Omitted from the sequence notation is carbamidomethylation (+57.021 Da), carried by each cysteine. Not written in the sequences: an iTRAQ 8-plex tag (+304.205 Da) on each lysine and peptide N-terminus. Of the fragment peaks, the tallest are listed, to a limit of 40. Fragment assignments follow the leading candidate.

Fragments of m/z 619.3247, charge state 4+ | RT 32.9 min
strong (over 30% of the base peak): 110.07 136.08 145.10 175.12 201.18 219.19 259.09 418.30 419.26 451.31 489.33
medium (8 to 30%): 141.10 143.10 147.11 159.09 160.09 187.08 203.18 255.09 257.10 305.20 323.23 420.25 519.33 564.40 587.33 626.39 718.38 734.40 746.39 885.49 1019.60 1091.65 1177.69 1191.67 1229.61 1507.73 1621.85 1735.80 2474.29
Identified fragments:
175.12 y1
746.39 y6
1229.61 y10
1507.73 y12
1735.80 y14
418.30 b1
489.33 b2
626.39 b3
2474.29 parent
110.07 immonium H
136.08 immonium Y
Shortlist: {"IAHLLDYN[Deamidated]DRPDLTIEDR": 0.65, "IAHLLDYNDRPDLTIEDR as its M+1 isotope": 0.05}

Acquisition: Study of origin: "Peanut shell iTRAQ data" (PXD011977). The sample comes from Arachis hypogaea. Sample details: run type: fraction series; material: shell; extract: high-pH reversed-phase peptide fraction; itraq channels: mixed treatment conditions. Proteins were digested with trypsin. Acquisition instrument: TripleTOF 5600.